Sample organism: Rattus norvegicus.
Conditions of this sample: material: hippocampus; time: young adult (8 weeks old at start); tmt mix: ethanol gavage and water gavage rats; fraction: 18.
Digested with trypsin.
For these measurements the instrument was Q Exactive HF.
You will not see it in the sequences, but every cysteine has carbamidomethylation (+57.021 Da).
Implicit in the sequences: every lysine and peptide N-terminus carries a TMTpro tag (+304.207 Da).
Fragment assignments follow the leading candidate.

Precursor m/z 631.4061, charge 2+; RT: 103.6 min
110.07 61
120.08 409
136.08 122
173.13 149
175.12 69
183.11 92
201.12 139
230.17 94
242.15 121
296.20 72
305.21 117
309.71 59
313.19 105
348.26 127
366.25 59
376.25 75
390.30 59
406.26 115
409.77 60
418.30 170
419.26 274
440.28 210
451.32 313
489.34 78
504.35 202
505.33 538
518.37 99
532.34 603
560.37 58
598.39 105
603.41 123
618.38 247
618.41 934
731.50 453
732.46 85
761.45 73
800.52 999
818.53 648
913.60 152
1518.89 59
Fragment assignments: 406.26 [b1], 505.33 [b2], 618.41 [b3], 731.50 [b4], 818.53 [b5], 313.19 [y3-H2O], 800.52 [b5-H2O], 913.60 [b6-H2O], 173.13 [int LS-CO], 183.11 [int LS-H2O], 201.12 [int LS], 242.15 [int IQ], 305.21 [cleaved tag]
ID: TVLLSIQAL (very likely, 90%) / TVLLSLQAL (long shot, 10%)
I/L variants: identical fragment masses.
Theoretical neutral mass: 1260.7978 Da
Share of listed intensity explained: 54%
Bond coverage: 5 of 8
Observed mass: 1260.798 Da